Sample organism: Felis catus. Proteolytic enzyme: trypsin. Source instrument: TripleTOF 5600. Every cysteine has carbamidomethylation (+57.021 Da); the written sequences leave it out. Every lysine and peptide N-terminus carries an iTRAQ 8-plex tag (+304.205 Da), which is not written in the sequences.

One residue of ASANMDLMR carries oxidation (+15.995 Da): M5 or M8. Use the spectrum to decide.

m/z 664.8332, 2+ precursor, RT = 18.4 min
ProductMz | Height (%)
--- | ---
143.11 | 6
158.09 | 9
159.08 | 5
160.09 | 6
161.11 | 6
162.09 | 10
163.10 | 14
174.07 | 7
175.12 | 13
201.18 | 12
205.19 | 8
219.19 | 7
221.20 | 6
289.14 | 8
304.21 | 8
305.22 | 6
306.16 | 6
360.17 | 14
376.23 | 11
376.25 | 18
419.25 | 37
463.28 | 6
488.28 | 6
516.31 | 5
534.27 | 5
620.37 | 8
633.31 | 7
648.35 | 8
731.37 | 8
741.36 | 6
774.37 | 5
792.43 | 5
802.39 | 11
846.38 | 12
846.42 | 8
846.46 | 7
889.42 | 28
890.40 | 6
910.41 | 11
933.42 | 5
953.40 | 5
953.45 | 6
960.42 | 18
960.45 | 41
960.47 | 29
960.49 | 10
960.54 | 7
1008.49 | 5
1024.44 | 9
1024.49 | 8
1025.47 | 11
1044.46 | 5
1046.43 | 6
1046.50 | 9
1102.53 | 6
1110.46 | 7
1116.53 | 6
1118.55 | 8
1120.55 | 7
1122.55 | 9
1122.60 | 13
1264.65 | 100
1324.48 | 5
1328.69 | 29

M5 is the site: ASANM(+15.99)DLMR. The assignment to M5 agrees with y2 at 306.16, y3 at 419.25 and b6 at 910.41, while the assignment to M8 does not.

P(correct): 0.99
Peak labels: 158.09 y1-NH3, 175.12 y1, 289.14 y2-NH3, 306.16 y2, 376.25 b1, 419.25 y3, 463.28 b2, 516.31 b3-H2O, 534.27 y4, 648.35 b4, 910.41 b6, 953.40 y8